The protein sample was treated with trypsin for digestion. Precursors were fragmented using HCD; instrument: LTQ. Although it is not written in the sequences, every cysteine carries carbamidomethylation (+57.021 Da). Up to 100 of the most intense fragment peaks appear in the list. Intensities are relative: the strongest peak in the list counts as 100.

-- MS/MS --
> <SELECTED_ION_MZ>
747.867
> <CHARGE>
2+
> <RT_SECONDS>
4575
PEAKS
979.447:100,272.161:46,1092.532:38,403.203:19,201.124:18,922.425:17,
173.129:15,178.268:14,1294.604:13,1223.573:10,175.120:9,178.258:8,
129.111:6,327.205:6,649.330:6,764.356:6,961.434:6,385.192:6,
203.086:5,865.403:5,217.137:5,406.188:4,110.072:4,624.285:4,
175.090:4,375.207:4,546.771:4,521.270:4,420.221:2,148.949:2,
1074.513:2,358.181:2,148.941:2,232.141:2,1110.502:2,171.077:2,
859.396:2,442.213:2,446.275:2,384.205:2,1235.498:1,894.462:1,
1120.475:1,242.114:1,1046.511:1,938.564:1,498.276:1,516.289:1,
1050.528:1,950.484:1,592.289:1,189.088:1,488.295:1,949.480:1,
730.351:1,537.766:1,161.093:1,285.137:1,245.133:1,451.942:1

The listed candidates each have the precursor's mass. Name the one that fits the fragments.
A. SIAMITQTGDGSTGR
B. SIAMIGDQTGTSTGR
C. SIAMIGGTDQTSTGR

It is C, SIAMIGGTDQTSTGR. Matched b and y ion counts: 12 for A, 14 for B and 17 for C.

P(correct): 0.99
Fragment matches: 175.120 = y1 | 232.141 = y2 | 420.221 = y4 | 521.270 = y5 | 649.330 = y6 | 764.356 = y7 | 865.403 = y8 | 922.425 = y9 | 979.447 = y10 | 1092.532 = y11 | 546.771 = y11(2+) | 1223.573 = y12 | 1294.604 = y13 | 201.124 = b2 | 272.161 = b3 | 403.203 = b4 | 516.289 = b5 | 961.434 = y10-18 | 1074.513 = y11-18 | 537.766 = y11-18(2+) | 385.192 = b4-18 | 498.276 = b5-18 | 173.129 = a2 | 375.207 = a4 | 488.295 = a5 | 161.093 = int TS-28 | 171.077 = int TS-18 | 175.090 = int AM-28 | 189.088 = int TS | 203.086 = int AM | 217.137 = int MI-28 | 245.133 = int MI